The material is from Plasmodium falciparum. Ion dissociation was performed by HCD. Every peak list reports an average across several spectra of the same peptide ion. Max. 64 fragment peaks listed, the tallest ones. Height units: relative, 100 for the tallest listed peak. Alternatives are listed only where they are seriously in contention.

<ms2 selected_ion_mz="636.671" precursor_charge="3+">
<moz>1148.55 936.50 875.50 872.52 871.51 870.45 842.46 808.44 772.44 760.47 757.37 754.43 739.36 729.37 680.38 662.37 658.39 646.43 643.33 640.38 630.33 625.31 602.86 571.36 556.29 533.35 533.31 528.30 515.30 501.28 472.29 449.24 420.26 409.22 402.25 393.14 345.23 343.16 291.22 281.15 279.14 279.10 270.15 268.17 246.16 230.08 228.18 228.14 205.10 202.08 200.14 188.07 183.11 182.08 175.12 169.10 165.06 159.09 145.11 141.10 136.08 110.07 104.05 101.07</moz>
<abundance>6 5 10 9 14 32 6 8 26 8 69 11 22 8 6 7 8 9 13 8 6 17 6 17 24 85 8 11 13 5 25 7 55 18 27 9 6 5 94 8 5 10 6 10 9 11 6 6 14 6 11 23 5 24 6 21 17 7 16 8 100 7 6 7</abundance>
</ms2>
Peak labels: 291.22 y1; 420.26 y2; 533.35 y3; 646.43 y4; 760.47 y5; 875.50 y6; 246.16 b1; 409.22 b2; 556.29 b3; 643.33 b4; 757.37 b5; 870.45 b6; 1148.55 b8; 402.25 y2-H2O; 625.31 b4-H2O; 739.36 b5-H2O; 528.30 a3; 729.37 a5; 842.46 a6; 200.14 int. NI-CO; 202.08 int. SN; 228.14 int. NI; 230.08 int. DN; 279.10 int. YD; 343.16 int. DNI; 393.14 int. YDN; 136.08 Imm-Y; 145.11 intact tag
Shortlist:
#1 (+144.10)-TYFSNIYDNILEK(+144.10) (0.99)
Elemental formula: C83[13C]6H134N18[15N]2O26 | Calculated mass: 1906.9920 Da | Intensity explained: 65% | Cleavages seen: 12 of 12 | Order not fixed by the main ion series: none